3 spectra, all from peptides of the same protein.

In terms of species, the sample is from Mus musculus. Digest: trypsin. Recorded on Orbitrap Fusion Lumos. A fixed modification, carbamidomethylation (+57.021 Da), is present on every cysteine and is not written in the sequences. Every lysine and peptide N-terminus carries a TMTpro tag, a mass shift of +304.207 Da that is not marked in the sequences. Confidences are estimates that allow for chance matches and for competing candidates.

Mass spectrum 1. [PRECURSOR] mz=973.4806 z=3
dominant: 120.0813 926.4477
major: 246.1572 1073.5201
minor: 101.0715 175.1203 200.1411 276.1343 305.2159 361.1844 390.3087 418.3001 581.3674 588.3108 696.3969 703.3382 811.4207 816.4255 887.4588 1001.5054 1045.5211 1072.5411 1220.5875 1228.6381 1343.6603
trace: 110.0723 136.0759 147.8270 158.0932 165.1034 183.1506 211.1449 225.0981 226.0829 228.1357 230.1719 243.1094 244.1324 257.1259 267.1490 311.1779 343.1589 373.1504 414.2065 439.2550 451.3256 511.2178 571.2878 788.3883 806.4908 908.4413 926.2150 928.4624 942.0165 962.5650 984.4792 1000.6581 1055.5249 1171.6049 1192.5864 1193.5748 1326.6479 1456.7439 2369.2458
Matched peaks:
101.07 → imm. Q
120.08 → imm. F
136.08 → imm. Y
158.09 → y1-17
175.12 → y1
200.14 → internal NL-28
228.14 → internal NL
243.11 → internal QN
246.16 → y2
257.13 → internal ANA
276.13 → internal FQ
305.22 → cleaved tag
361.18 → y3
390.31 → a1
418.30 → b1
571.29 → y5-17
581.37 → b2
588.31 → y5
696.40 → b3
703.34 → y6
811.42 → b4
816.43 → y7
887.46 → y8
908.44 → b5-18
926.45 → b5
984.48 → y9-17
1001.51 → y9
1045.52 → a6
1055.52 → y10-17
1072.54 → y10
1073.52 → b6
1171.60 → y11
1192.59 → a7
1220.59 → b7
1228.64 → y12
1326.65 → y13-17
1343.66 → y13
1456.74 → y14
Plausible peptides:
- IYDDDFFQNLDGVANALDNIDAR | 0.99

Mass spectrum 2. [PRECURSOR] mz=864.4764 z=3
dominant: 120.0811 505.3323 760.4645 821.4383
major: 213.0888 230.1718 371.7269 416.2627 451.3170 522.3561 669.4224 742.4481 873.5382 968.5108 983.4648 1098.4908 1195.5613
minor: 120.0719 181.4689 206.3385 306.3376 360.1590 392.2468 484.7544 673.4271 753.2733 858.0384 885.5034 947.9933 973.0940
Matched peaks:
120.08 → imm. F
213.09 → internal PD
360.16 → internal PDF
392.25 → b1
451.32 → y1
505.33 → b2
522.36 → y2
669.42 → y3
673.43 → b4
742.45 → b5-18
760.46 → b5
873.54 → b6
885.50 → y5
Plausible peptides:
- SLPASLVEPDFVM[+15.9949]TDFAK | 0.99

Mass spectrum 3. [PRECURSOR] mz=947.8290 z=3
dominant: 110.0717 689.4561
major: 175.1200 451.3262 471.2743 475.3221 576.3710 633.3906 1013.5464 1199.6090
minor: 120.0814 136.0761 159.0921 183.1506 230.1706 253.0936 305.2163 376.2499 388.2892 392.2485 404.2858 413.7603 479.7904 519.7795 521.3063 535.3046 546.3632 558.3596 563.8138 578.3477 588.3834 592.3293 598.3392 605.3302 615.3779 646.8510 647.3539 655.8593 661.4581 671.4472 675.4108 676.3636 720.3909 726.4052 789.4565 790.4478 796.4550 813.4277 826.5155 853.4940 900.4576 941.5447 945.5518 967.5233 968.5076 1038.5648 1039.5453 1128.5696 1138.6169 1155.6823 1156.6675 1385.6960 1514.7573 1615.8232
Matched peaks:
110.07 → imm. H
120.08 → imm. F
136.08 → imm. Y
159.09 → imm. W
175.12 → y1
253.09 → internal HD
305.22 → cleaved tag
376.25 → b1
413.76 → b5(2+)
471.27 → b6(2+)
475.32 → b2
535.30 → b7(2+)
558.36 → b3-18
563.81 → b8(2+)
576.37 → b3
598.34 → y4
605.33 → b9-18(2+)
655.86 → b10-18(2+)
661.46 → a4
671.45 → b4-18
689.46 → b4
726.41 → y5
813.43 → y6
826.52 → b5
900.46 → y7
941.54 → b6
1013.55 → y8
1128.57 → y9
1199.61 → y10
1385.70 → y11
Plausible peptides:
- AVTLHDQGTTQWADLSSQFYLR | 0.99

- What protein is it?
  Ubiquitin-like modifier-activating enzyme 1 (Uba1, Q02053).

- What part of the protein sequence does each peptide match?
  AVTLHDQGTTQWADLSSQFYLR (98-119), SLPASLVEPDFVMTDFAK (305-322), IYDDDFFQNLDGVANALDNIDAR (559-581).

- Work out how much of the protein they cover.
  They cover 6% of the protein, 63 of its 1058 residues.